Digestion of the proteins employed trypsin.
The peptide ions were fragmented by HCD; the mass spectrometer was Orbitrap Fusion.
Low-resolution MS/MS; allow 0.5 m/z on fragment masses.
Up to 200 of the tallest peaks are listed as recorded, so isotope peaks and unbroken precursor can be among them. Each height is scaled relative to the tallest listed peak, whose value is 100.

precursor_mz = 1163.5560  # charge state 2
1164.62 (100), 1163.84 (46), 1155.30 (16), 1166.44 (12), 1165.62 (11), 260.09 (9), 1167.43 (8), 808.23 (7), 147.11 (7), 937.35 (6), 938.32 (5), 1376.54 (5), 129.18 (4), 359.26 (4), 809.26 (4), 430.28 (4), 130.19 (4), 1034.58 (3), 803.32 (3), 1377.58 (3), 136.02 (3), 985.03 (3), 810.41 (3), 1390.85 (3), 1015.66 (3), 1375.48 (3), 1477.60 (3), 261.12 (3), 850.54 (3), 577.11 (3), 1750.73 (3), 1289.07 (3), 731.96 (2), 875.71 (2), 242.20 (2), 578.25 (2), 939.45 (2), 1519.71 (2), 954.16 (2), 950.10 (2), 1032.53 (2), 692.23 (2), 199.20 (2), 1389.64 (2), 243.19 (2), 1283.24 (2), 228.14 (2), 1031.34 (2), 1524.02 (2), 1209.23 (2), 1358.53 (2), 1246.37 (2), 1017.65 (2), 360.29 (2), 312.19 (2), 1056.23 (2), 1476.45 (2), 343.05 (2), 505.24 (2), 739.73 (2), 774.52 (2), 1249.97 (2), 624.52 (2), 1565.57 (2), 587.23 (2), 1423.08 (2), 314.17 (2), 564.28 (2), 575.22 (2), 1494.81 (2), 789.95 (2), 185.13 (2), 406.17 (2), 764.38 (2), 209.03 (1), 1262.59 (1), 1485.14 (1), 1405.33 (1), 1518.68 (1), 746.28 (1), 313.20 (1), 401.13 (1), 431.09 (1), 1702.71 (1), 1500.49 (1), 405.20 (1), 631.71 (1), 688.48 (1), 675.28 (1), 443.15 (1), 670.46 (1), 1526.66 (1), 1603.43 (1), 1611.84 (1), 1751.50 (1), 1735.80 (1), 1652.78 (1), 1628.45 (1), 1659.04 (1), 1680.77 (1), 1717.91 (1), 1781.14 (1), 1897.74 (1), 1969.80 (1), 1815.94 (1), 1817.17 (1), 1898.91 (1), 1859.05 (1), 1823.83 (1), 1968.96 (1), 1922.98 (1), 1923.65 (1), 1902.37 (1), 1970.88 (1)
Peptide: EMFREDEPMPLTSGEFAVLK, 0.99
Modifications: none
Chemical formula: C103H160N24O33S2
Calculated mass: 2325.1021 Da
Labelled peaks: 129.18 (y1-H2O), 147.11 (y1), 242.20 (y2-H2O), 260.09 (y2), 261.12 (b2), 359.26 (y3), 430.28 (y4), 431.09 (y4 isotope), 564.28 (b4), 631.71 (b10 2+), 675.28 (b5-H2O), 808.23 (b6), 809.26 (b6 isotope), 850.54 (y8), 937.35 (b7), 1262.59 (b10), 1358.53 (b11-NH3), 1375.48 (b11), 1389.64 (y13), 1518.68 (y14)